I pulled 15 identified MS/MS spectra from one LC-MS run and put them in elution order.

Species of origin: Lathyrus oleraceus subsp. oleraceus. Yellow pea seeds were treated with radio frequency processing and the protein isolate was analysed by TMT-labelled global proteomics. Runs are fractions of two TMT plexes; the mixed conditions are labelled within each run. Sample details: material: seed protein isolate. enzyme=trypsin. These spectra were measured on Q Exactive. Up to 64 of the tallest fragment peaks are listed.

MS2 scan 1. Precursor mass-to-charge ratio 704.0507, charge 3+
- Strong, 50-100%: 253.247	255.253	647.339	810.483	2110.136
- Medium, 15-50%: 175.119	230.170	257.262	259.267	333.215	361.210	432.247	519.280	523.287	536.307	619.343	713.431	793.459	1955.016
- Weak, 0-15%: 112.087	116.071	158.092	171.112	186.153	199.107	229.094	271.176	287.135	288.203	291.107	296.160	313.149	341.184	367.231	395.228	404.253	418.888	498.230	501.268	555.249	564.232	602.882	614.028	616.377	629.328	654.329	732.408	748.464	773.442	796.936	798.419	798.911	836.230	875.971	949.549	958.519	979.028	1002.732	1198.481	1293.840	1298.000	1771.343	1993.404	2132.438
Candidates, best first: {"(tmt)-MASQPTNNARPPTVQIR": "99%"}
Molecular formula: C86[13C]4H153N28[15N]O27S
Error: -0.6 ppm
Backbone bonds with an ion: 10 of 16
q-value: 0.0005
Protein match: Ras- protein RABD2a (KIW84_033282, A0A9D4XW79)
Location: 174-190
Species: Pisum sativum
Peak annotations:
* 175.12 = y1 +R
* 288.20 = y2 +I
* 616.38 = y5 +TVQ
* 713.43 = y6 +P
* 810.48 = y7 +P
* 732.41 = y13^2
* 361.21 = b1 +(tmt)-M
* 432.25 = b2 +A
* 519.28 = b3 +S
* 647.34 = b4 +Q
* 798.42 = b13^2
* 158.09 = y1-NH3
* 271.18 = y2-NH3
* 793.46 = y7-NH3
* 949.55 = y8-NH3
* 501.27 = b3-H2O
* 629.33 = b4-H2O
* 333.22 = a1
* 404.25 = a2
* 619.34 = a4
* 2110.14 = p
* 287.14 = internal ASQ
* 296.16 = internal PPT
* 313.15 = internal SQP
* 395.23 = internal PPTV
* 498.23 = internal PTNNA
* 523.29 = internal PPTVQ
* 654.33 = internal PTNNAR
* 112.09 = R-NH3 immonium
* 230.17 = whole tag

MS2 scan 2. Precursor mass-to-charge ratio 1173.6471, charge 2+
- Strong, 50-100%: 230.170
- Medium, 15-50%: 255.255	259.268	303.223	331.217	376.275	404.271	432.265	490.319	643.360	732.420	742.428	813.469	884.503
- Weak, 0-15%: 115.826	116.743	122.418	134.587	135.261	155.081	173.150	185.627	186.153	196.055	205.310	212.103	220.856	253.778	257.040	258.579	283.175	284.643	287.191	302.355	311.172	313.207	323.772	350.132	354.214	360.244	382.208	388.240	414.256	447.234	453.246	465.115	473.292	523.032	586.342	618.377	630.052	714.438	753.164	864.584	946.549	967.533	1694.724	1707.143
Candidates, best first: {"(tmt)-TTPGGVAATMAAAATLNQNK(tmt)": "99%"}
Molecular formula: C94[13C]8H174N26[15N]2O32S
Error: +0.8 ppm
Backbone bonds with an ion: 12 of 19
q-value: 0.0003
Protein match: SMP domain-containing protein (KIW84_061670, A0A9D4W6B4)
Location: 242-261
Species: Pisum sativum
Peak annotations:
* 376.28 = y1 +K(tmt)
* 490.32 = y2 +N
* 618.38 = y3 +Q
* 732.42 = y4 +N
* 946.55 = y6 +TL
* 331.22 = b1 +(tmt)-T
* 432.27 = b2 +T
* 586.34 = b4 +PG
* 643.36 = b5 +G
* 742.43 = b6 +V
* 813.47 = b7 +A
* 884.50 = b8 +A
* 473.29 = y2-NH3
* 414.26 = b2-H2O
* 967.53 = b9-H2O
* 303.22 = a1
* 404.27 = a2
* 714.44 = a6
* 155.08 = internal PG
* 212.10 = internal PGG
* 311.17 = internal PGGV
* 382.21 = internal PGGVA
* 453.25 = internal PGGVAA
* 230.17 = whole tag

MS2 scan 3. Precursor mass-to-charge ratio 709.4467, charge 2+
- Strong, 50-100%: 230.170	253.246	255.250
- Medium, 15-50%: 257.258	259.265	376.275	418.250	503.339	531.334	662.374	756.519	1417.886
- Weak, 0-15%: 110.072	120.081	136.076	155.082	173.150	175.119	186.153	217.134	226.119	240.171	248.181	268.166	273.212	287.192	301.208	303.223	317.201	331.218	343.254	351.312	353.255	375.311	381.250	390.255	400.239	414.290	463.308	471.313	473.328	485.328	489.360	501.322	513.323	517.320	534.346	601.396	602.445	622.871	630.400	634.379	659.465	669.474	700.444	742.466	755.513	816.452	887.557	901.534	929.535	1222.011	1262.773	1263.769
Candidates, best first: {"(tmt)-TSLMPGILK(tmt)": "99%"}
Molecular formula: C59[13C]8H118N12[15N]2O16S
Error: +0.6 ppm
Backbone bonds with an ion: 8 of 8
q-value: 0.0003
Protein match: phenylalanine--tRNA ligase (KIW84_041513, A0A9D4X9V9)
Location: 464-472
Species: Pisum sativum
Peak annotations:
* 376.28 = y1 +K(tmt)
* 489.36 = y2 +L
* 602.45 = y3 +I
* 659.47 = y4 +G
* 756.52 = y5 +P
* 887.56 = y6 +M
* 331.22 = b1 +(tmt)-T
* 418.25 = b2 +S
* 531.33 = b3 +L
* 662.37 = b4 +M
* 816.45 = b6 +PG
* 929.54 = b7 +I
* 400.24 = b2-H2O
* 513.32 = b3-H2O
* 303.22 = a1
* 390.26 = a2
* 503.34 = a3
* 634.38 = a4
* 901.53 = a7
* 700.44 = p-H2O^2
* 1417.89 = p
* 268.17 = internal PGI
* 381.25 = internal PGIL
* 230.17 = whole tag

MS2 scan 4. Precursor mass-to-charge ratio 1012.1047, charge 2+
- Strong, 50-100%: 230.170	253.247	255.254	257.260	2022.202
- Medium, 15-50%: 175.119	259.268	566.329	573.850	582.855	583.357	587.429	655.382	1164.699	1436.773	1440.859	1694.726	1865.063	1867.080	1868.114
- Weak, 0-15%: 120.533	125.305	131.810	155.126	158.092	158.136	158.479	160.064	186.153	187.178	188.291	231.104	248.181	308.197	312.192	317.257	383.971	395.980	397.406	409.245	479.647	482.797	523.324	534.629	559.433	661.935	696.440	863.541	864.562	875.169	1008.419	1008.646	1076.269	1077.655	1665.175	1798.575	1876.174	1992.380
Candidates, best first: {"(tmt)-K(tmt)FETLSYLPPLTR": "99%"}
Molecular formula: C90[13C]8H157N19[15N]2O24
Error: +1.4 ppm
Backbone bonds with an ion: 6 of 12
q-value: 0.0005
Peak annotations:
* 175.12 = y1 +R
* 583.36 = y5
* 696.44 = y6 +L
* 1436.77 = y12
* 587.43 = b1 +(tmt)-K(tmt)
* 863.54 = b3 +FE
* 1164.70 = b6 +TLS
* 582.86 = b6^2
* 1440.86 = b8 +YL
* 158.09 = y1-NH3
* 566.33 = y5-NH3
* 573.85 = b6-H2O^2
* 655.38 = b7-H2O^2
* 559.43 = a1
* 308.20 = internal LPP
* 312.19 = internal PLT
* 409.25 = internal PPLT
* 230.17 = whole tag

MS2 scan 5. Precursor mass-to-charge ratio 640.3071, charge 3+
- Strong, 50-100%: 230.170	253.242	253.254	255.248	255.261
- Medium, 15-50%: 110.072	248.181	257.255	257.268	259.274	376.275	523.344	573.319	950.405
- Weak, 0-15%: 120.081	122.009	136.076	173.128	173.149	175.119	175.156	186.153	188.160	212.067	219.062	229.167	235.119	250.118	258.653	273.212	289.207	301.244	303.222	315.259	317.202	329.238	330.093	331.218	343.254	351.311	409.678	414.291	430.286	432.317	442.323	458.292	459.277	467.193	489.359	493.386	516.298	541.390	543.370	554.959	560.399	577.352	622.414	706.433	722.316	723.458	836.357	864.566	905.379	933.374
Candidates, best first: {"[+229.1629]-TQGGC[+45.9877]NNPC[+45.9877]TVFK[+229.1629]": "90%"}
Protein match: Thaumatin-like protein (KIW84_070949, A0A9D4ZU92)
Location: 161-173
Species: Pisum sativum
Peak annotations:
* 376.28 = y1 +K[+229.1629]
* 523.34 = y2 +F
* 622.41 = y3 +V
* 723.46 = y4 +T
* 331.22 = b1 +[+229.1629]-T
* 459.28 = b2 +Q
* 516.30 = b3 +G
* 573.32 = b4 +G
* 722.32 = b5 +C[+45.9877]
* 836.36 = b6 +N
* 950.41 = b7 +N
* 706.43 = y4-NH3
* 933.37 = b7-NH3
* 303.22 = a1
* 120.08 = F immonium
* 230.17 = whole tag

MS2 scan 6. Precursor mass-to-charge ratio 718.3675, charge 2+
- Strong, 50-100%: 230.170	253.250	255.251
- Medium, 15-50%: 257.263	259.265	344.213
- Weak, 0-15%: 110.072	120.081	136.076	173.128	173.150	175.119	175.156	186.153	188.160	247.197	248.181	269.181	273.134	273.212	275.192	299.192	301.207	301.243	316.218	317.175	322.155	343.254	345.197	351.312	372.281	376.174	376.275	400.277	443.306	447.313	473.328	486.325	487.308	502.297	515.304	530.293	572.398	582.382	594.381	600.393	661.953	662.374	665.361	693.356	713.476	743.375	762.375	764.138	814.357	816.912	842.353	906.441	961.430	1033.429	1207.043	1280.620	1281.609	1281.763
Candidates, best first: {"[+229.1629]-NWYC[+45.9877]FAK[+229.1629]": "90%"}
Protein match: NAD-dependent epimerase/dehydratase domain-containing protein (KIW84_076980, A0A9D4VZ76)
Location: 162-168
Species: Pisum sativum
Peak annotations:
* 376.28 = y1 +K[+229.1629]
* 447.31 = y2 +A
* 594.38 = y3 +F
* 743.38 = y4 +C[+45.9877]
* 906.44 = y5 +Y
* 344.21 = b1 +[+229.1629]-N
* 530.29 = b2 +W
* 693.36 = b3 +Y
* 842.35 = b4 +C[+45.9877]
* 316.22 = a1
* 502.30 = a2
* 665.36 = a3
* 814.36 = a4
* 120.08 = F immonium
* 136.08 = Y immonium
* 230.17 = whole tag

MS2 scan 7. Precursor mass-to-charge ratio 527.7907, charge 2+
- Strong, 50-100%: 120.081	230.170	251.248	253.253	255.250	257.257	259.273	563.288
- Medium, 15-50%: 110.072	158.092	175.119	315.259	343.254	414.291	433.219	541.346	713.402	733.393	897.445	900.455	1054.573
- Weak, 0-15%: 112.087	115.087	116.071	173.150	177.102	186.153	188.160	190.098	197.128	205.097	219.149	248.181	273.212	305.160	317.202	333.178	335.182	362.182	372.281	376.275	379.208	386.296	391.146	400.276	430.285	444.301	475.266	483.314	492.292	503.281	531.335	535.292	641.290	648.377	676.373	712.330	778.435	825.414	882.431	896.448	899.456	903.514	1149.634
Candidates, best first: {"[+229.1629]-LAC[+45.9877]LGFR": "90%"}
Peak annotations:
* 175.12 = y1 +R
* 379.21 = y3 +GF
* 492.29 = y4 +L
* 641.29 = y5 +C[+45.9877]
* 712.33 = y6 +A
* 343.25 = b1 +[+229.1629]-L
* 414.29 = b2 +A
* 563.29 = b3 +C[+45.9877]
* 676.37 = b4 +L
* 733.39 = b5 +G
* 158.09 = y1-NH3
* 305.16 = y2-NH3
* 362.18 = y3-NH3
* 475.27 = y4-NH3
* 315.26 = a1
* 386.30 = a2
* 535.29 = a3
* 648.38 = a4
* 1054.57 = p
* 391.15 = internal AC[+45.9877]LG
* 112.09 = R-NH3 immonium
* 120.08 = F immonium
* 230.17 = whole tag

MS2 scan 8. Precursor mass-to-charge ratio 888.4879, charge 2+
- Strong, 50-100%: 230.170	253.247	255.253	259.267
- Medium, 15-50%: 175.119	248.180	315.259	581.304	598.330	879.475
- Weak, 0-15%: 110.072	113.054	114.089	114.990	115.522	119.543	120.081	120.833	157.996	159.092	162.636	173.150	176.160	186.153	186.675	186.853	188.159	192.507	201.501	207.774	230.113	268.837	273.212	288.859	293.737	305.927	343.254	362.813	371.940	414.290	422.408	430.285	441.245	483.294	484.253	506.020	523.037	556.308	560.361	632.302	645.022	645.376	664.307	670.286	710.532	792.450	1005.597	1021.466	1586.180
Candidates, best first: {"(tmt)-LSSAGFSIWPPTQR": "99%"}
Molecular formula: C79[13C]4H127N20[15N]O22
Error: +2.4 ppm
Backbone bonds with an ion: 7 of 13
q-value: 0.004
Protein match: WPP domain-containing protein (KIW84_051413, A0A9D4WM09)
Location: 29-42
Species: Pisum sativum
Peak annotations:
* 175.12 = y1 +R
* 598.33 = y5
* 343.25 = b1 +(tmt)-L
* 430.29 = b2 +S
* 645.38 = b5 +SAG
* 792.45 = b6 +F
* 879.48 = b7 +S
* 484.25 = y4-NH3
* 581.30 = y5-NH3
* 315.26 = a1
* 120.08 = F immonium
* 159.09 = W immonium
* 230.17 = whole tag

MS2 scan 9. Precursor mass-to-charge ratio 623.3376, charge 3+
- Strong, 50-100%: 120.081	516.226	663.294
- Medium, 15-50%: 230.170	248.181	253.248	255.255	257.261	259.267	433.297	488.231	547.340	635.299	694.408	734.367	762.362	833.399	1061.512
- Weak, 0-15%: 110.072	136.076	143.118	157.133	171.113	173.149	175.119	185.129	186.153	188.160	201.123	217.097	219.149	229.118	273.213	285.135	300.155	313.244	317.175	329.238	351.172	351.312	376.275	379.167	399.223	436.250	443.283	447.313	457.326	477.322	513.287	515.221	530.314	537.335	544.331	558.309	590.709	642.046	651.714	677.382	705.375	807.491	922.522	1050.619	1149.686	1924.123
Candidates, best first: {"[+229.1629]-C[+45.9877]HFVAIDIFNGK[+229.1629]": "90%"}
Protein match: Eukaryotic translation initiation factor 5A (KIW84_040257, A0A9D4X4R1)
Location: 58-69
Species: Pisum sativum
Peak annotations:
* 376.28 = y1 +K[+229.1629]
* 433.30 = y2 +G
* 547.34 = y3 +N
* 694.41 = y4 +F
* 807.49 = y5 +I
* 922.52 = y6 +D
* 379.17 = b1 +[+229.1629]-C[+45.9877]
* 516.23 = b2 +H
* 663.29 = b3 +F
* 762.36 = b4 +V
* 833.40 = b5 +A
* 1061.51 = b7 +ID
* 530.31 = y3-NH3
* 677.38 = y4-NH3
* 351.17 = a1
* 488.23 = a2
* 635.30 = a3
* 734.37 = a4
* 143.12 = internal VA-CO
* 157.13 = internal AI-CO
* 171.11 = internal VA
* 185.13 = internal AI
* 201.12 = internal ID-CO
* 229.12 = internal ID
* 285.14 = internal HF
* 300.16 = internal AID
* 399.22 = internal VAID
* 110.07 = H immonium
* 120.08 = F immonium
* 230.17 = whole tag

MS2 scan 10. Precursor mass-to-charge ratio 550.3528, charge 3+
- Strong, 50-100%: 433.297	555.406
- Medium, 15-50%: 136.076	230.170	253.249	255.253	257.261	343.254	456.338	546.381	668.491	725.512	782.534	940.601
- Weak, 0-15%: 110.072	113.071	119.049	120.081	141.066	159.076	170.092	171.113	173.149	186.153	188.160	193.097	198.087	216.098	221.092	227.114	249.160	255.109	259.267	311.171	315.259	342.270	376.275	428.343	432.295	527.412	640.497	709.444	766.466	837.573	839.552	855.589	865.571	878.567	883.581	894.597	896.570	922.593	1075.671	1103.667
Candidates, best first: {"(tmt)-ILVLGGTGYLGK(tmt)": "99%"}
Molecular formula: C72[13C]8H135N15[15N]2O19
Error: +2.2 ppm
Backbone bonds with an ion: 11 of 11
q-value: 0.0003
Protein match: Phenylcoumaran benzylic ether reductase Betv6 (KIW84_024590, A0A9D5BCX8)
Location: 7-18
Species: Pisum sativum
Peak annotations:
* 376.28 = y1 +K(tmt)
* 433.30 = y2 +G
* 546.38 = y3 +L
* 709.44 = y4 +Y
* 766.47 = y5 +G
* 343.25 = b1 +(tmt)-I
* 456.34 = b2 +L
* 555.41 = b3 +V
* 668.49 = b4 +L
* 725.51 = b5 +G
* 782.53 = b6 +G
* 883.58 = b7 +T
* 940.60 = b8 +G
* 1103.67 = b9 +Y
* 865.57 = b7-H2O
* 922.59 = b8-H2O
* 315.26 = a1
* 428.34 = a2
* 527.41 = a3
* 640.50 = a4
* 855.59 = a7
* 1075.67 = a9
* 141.07 = internal GT-H2O
* 159.08 = internal GT
* 171.11 = internal LG
* 193.10 = internal GY-CO
* 198.09 = internal GGT-H2O
* 216.10 = internal GGT
* 221.09 = internal GY
* 136.08 = Y immonium
* 230.17 = whole tag

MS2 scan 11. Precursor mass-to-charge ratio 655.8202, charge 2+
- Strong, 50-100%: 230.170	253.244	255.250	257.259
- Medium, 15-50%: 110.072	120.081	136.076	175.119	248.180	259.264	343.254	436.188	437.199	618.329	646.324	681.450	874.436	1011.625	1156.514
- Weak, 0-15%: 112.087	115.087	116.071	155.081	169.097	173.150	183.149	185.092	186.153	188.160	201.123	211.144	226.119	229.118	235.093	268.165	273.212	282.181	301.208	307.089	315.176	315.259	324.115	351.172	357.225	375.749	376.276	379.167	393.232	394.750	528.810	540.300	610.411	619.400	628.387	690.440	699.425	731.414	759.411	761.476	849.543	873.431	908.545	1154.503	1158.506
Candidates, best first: {"[+229.1629]-C[+45.9877]GPLIDLC[+45.9877]R": "90%"}
Protein match: threonine--tRNA ligase (KIW84_023212, A0A9D5B665)
Location: 247-255
Species: Pisum sativum
Peak annotations:
* 175.12 = y1 +R
* 324.12 = y2 +C[+45.9877]
* 437.20 = y3 +L
* 379.17 = b1 +[+229.1629]-C[+45.9877]
* 436.19 = b2 +G
* 646.32 = b4 +PL
* 759.41 = b5 +I
* 874.44 = b6 +D
* 307.09 = y2-NH3
* 351.17 = a1
* 618.33 = a4
* 731.41 = a5
* 268.17 = internal GPL
* 112.09 = R-NH3 immonium
* 230.17 = whole tag

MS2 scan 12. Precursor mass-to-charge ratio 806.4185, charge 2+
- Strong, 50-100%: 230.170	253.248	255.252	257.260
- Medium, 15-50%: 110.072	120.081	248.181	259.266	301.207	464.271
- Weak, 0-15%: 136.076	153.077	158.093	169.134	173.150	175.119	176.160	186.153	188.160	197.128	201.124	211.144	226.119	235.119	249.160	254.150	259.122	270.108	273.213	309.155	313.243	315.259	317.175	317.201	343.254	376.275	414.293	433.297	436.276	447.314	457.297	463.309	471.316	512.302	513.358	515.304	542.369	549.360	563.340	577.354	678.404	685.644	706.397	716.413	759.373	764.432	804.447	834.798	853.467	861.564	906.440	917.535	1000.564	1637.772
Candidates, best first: {"[+229.1629]-AYLEFFC[+45.9877]SK[+229.1629]": "90%"}
Protein match: Methylenetetrahydrofolate reductase (KIW84_063214, A0A9D5A4J3)
Location: 469-477
Species: Pisum sativum
Peak annotations:
* 376.28 = y1 +K[+229.1629]
* 463.31 = y2 +S
* 759.37 = y4 +FC[+45.9877]
* 906.44 = y5 +F
* 301.21 = b1 +[+229.1629]-A
* 464.27 = b2 +Y
* 577.35 = b3 +L
* 706.40 = b4 +E
* 853.47 = b5 +F
* 273.21 = a1
* 436.28 = a2
* 549.36 = a3
* 678.40 = a4
* 120.08 = F immonium
* 136.08 = Y immonium
* 230.17 = whole tag

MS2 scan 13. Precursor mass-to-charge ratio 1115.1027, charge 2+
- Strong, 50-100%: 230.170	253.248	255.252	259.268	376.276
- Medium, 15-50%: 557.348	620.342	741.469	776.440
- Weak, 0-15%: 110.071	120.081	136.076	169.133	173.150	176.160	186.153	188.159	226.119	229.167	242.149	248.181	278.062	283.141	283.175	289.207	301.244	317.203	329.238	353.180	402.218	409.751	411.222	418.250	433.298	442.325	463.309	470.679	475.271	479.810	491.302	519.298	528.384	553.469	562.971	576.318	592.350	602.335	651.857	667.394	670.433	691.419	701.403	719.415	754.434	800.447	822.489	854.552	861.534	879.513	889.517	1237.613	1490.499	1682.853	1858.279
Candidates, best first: {"[+229.1629]-STTTVGLC[+45.9877]QALGAFLDK[+229.1629]": "90%"}
Peak annotations:
* 376.28 = y1 +K[+229.1629]
* 491.30 = y2 +D
* 822.49 = y5 +AFL
* 879.51 = y6 +G
* 317.20 = b1 +[+229.1629]-S
* 418.25 = b2 +T
* 519.30 = b3 +T
* 620.34 = b4 +T
* 719.42 = b5 +V
* 776.44 = b6 +G
* 889.52 = b7 +L
* 1237.61 = b10 +C[+45.9877]QA
* 602.34 = b4-H2O
* 701.40 = b5-H2O
* 289.21 = a1
* 592.35 = a4
* 691.42 = a5
* 242.15 = internal ALG
* 120.08 = F immonium
* 230.17 = whole tag

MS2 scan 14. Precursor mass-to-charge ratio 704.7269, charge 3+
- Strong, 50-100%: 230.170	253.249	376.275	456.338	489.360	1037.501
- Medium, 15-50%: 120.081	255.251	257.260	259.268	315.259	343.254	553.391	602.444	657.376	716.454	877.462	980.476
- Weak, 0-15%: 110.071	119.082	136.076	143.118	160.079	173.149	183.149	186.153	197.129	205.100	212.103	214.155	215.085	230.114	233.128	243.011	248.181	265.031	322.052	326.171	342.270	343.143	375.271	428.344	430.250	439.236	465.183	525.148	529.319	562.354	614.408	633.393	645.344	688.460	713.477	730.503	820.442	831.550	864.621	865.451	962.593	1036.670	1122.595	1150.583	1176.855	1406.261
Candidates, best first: {"[+229.1629]-ILPYC[+45.9877]DGIMTQLLK[+229.1629]": "90%"}
Peak annotations:
* 376.28 = y1 +K[+229.1629]
* 489.36 = y2 +L
* 602.44 = y3 +L
* 730.50 = y4 +Q
* 831.55 = y5 +T
* 962.59 = y6 +M
* 343.25 = b1 +[+229.1629]-I
* 456.34 = b2 +L
* 553.39 = b3 +P
* 716.45 = b4 +Y
* 865.45 = b5 +C[+45.9877]
* 980.48 = b6 +D
* 1037.50 = b7 +G
* 1150.58 = b8 +I
* 713.48 = y4-NH3
* 315.26 = a1
* 428.34 = a2
* 688.46 = a4
* 1122.60 = a8
* 212.10 = internal TQ-H2O
* 230.11 = internal TQ
* 265.03 = internal C[+45.9877]D
* 322.05 = internal C[+45.9877]DG
* 525.15 = internal PYC[+45.9877]D
* 136.08 = Y immonium
* 230.17 = whole tag

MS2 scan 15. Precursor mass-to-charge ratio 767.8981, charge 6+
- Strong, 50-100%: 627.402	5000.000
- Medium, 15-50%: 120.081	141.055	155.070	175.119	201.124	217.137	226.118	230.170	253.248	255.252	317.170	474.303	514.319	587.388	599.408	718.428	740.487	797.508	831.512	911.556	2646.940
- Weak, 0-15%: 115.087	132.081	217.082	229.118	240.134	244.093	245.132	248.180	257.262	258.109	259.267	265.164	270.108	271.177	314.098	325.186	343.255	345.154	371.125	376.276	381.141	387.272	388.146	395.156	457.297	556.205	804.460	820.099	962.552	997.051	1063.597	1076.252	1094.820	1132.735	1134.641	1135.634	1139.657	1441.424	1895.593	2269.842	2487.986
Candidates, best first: {"(tmt)-INGLLGNIDANTGDPQVGWDTDQFLVDIQEATMIMLSVIR": "90%"}
Molecular formula: C199[13C]4H326N51[15N]O65S2
Error: +2.2 ppm
Backbone bonds with an ion: 17 of 39
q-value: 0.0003
Protein match: Xylose isomerase (KIW84_040385, A0A9D4XA28)
Location: 331-370
Species: Pisum sativum
Peak annotations:
* 175.12 = y1 +R
* 387.27 = y3 +VI
* 474.30 = y4 +S
* 587.39 = y5 +L
* 718.43 = y6 +M
* 831.51 = y7 +I
* 962.55 = y8 +M
* 1063.60 = y9 +T
* 1134.64 = y10 +A
* 343.26 = b1 +(tmt)-I
* 457.30 = b2 +N
* 514.32 = b3 +G
* 627.40 = b4 +L
* 740.49 = b5 +L
* 797.51 = b6 +G
* 911.56 = b7 +N
* 1139.66 = b9 +ID
* 271.18 = y2-NH3
* 599.41 = a4
* 201.12 = internal LS
* 217.08 = internal DT
* 217.14 = internal MI-CO
* 226.12 = internal PQ
* 229.12 = internal ID
* 244.09 = internal DQ
* 245.13 = internal MI
* 258.11 = internal QE
* 270.11 = internal GDP
* 325.19 = internal PQV
* 388.15 = internal NTGD
* 120.08 = F immonium
* 230.17 = whole tag